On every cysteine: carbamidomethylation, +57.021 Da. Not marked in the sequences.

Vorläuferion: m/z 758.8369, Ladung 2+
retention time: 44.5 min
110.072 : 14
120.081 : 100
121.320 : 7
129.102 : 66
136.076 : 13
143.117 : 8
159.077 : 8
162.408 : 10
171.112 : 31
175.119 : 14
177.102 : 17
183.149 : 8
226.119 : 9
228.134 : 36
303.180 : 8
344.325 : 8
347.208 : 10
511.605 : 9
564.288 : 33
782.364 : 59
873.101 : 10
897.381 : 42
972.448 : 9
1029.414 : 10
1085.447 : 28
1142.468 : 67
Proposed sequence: LGGFGGMDSMGGFGAR [0.99]
Formula: C64H97N19O20S2
Calculated mass: 1515.6599 Da
Precursor error: -0.4 ppm
Explained intensity: 67%
Bonds covered: 9 of 15
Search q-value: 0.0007
Fragment annotation: 120.08 imm(F) | 143.12 a2 | 171.11 b2 | 175.12 y1 | 228.13 b3 | 303.18 y3 | 564.29 y6 | 782.36 y8 | 897.38 y9 | 1085.45 y11 | 1142.47 y12

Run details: Source organism: Salmo salar. The sample: material: skin mucus; time: 7 weeks of feeding. Proteolysis was carried out with trypsin. The peptide ions were fragmented by HCD; the mass spectrometer was Q Exactive.